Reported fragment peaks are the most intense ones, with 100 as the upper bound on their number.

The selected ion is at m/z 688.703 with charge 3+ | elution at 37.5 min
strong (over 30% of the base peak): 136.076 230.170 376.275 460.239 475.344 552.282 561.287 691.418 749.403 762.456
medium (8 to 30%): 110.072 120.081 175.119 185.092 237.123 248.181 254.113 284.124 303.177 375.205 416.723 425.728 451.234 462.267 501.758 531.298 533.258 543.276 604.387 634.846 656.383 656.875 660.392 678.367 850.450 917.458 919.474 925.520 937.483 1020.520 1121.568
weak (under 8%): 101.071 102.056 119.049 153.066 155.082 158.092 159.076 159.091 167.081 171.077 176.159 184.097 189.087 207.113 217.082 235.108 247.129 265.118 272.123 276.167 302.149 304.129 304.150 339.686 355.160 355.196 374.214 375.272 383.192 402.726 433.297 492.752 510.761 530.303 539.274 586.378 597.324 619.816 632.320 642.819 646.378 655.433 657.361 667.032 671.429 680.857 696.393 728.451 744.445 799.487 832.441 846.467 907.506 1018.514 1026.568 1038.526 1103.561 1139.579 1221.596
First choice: [TMT6plex]-DSVFATSTTYASEVK[TMT6plex] (confidence 99%)
Share of listed intensity explained: 54%
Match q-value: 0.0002
From protein: YcaO domain-containing protein (E8L03_18215, A0ABX6NKT8)
Location: 358-372
Residues whose order the peaks leave open: D1-V3
Fragment ions: 102.056 imm(E), 120.081 imm(F), 136.076 imm(Y), 159.076 int(AS), 171.077 int(TS-H2O), 189.087 int(TS), 207.113 int(YA-CO), 217.082 int(SE), 230.170 cleaved tag, 235.108 int(YA), 237.123 int(TY-CO), 265.118 int(TY), 376.275 y1, 475.344 y2, 531.298 b3, 586.378 y3-H2O, 604.387 y3, 678.367 b4, 691.418 y4, 744.445 y5-H2O, 749.403 b5, 762.456 y5, 832.441 b6-H2O, 850.450 b6, 907.506 y6-H2O, 919.474 b7-H2O, 925.520 y6, 937.483 b7, 1020.520 b8-H2O, 1026.568 y7, 1038.526 b8, 1121.568 b9-H2O, 1139.579 b9

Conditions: Material from Oceanidesulfovibrio marinus was analysed. The sample: run type: fraction series; strain: CS1; material: cells. The digesting enzyme was trypsin. Instrument: Q Exactive Plus; fragmentation: HCD.